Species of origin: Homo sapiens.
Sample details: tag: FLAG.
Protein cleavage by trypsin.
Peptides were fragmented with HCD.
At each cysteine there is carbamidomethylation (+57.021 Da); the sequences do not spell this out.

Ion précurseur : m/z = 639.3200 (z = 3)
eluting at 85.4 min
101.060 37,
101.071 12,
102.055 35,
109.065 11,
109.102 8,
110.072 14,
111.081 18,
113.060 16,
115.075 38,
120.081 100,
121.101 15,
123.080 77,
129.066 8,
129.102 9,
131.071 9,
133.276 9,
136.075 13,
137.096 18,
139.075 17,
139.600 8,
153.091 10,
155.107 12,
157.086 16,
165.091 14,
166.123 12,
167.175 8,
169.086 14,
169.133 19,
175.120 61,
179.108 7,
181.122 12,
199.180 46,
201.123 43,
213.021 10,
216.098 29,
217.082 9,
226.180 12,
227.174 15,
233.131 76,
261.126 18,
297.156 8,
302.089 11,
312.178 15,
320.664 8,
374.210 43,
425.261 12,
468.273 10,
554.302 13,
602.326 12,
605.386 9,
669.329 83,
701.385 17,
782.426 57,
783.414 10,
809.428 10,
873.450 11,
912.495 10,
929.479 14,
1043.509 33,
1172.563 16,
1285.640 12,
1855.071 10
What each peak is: 175.120 y1+ +R; 312.178 y2+ +H; 425.261 y3+ +I; 554.302 y4+ +E; 669.329 y5+ +D; 929.479 y7+ +FL; 1172.563 y9+ +EN; 1285.640 y10+ +L; 261.126 b2+ +M[Oxidation]L; 374.210 b3+ +I; 233.131 a2+; 199.180 internal LI-CO; 227.174 internal LI; 101.071 imm(Q); 102.055 imm(E); 110.072 imm(H); 120.081 imm(F)
Proposed peptides:
#1 M[Oxidation]LIEQLENFLDEIHR (90%)
Molecular formula: C84H134N22O27S | Monoisotopic mass: 1914.9509 Da | Explained intensity: 44% | Cleavages seen: 10 of 14 | Protein: Integrator complex subunit 6 (INTS6, Q9UL03) | Location: 862-876 | Protein's organism: Homo sapiens | Observed mass: 1914.938 Da | Stretches of unproven order: M1-L2, E4-Q5, E7-N8, F9-L10